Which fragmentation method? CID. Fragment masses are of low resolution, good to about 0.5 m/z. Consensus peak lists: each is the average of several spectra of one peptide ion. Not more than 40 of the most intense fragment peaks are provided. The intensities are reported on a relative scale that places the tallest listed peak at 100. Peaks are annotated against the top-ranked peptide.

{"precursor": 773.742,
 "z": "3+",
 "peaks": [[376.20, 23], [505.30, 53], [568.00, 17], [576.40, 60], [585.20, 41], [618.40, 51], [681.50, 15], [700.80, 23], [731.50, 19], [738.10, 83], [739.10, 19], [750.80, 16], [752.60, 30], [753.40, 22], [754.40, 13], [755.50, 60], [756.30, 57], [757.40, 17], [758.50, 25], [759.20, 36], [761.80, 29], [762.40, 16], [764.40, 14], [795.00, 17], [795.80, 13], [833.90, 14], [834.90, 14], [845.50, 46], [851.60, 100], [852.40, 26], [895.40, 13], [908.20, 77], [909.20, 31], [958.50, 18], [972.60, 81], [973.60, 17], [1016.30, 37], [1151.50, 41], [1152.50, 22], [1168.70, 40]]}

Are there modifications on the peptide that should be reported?
Yes. Present: carbamidomethylation on C6.

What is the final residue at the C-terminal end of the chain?
That is arginine (R).

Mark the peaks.
y3 at 376.20, y4 at 505.30, b10++ at 576.40, y10++ at 585.20, y5 at 618.40, b12++ at 681.50, y6 at 731.50, b13++ at 738.10, y13++ at 755.50, b14++ at 795.00, y7 at 845.50, b15++ at 851.60, b16++ at 908.20, y8 at 958.50, b17++ at 972.60, b18++ at 1016.30, b10 at 1151.50, b10 M+1 at 1152.50, y10 at 1168.70

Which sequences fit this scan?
{"DHVLQC[Carbamidomethyl]GVLEPLLNIIESNR": "99%"}

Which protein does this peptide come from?
Importin subunit alpha-1 (cut15, O14063), residues 199 to 218.

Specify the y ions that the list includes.
y3, y4, y5, y6, y7, y8, y10 and y13.

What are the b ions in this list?
b10, b12, b13, b14, b15, b16, b17 and b18.

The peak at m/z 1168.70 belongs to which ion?
Ion y10 is the peak at m/z 1168.70: the last 10 residues (PLLNIIESNR), charge 1+.